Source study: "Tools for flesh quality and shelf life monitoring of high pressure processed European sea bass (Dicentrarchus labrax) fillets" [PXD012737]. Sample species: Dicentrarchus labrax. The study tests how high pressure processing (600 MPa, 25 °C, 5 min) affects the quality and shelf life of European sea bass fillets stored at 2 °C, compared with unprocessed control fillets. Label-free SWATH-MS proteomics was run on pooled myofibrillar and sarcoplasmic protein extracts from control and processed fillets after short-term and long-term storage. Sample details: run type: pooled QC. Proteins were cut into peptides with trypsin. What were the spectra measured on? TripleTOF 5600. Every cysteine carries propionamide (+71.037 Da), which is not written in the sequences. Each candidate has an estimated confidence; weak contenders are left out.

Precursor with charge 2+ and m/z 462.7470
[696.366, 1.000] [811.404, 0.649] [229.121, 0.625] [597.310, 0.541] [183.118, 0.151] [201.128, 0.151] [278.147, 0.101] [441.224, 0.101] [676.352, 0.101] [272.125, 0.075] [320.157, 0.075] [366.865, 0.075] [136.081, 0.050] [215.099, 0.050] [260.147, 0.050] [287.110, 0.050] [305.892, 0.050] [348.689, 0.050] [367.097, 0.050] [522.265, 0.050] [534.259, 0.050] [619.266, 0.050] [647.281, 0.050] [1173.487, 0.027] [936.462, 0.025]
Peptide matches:
1) LDVGVYMK, probability 0.98
Precursor mass error: +0.9 ppm
Explained intensity: 72%
Backbone bonds with an ion: 4 of 7
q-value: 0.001
Observed mass: 923.479 Da
Fragment assignments: {"b2": 229.121, "int DVG": 272.125, "y6++": 348.689, "y3": 441.224, "y5": 597.310, "y6": 696.366, "y7": 811.404}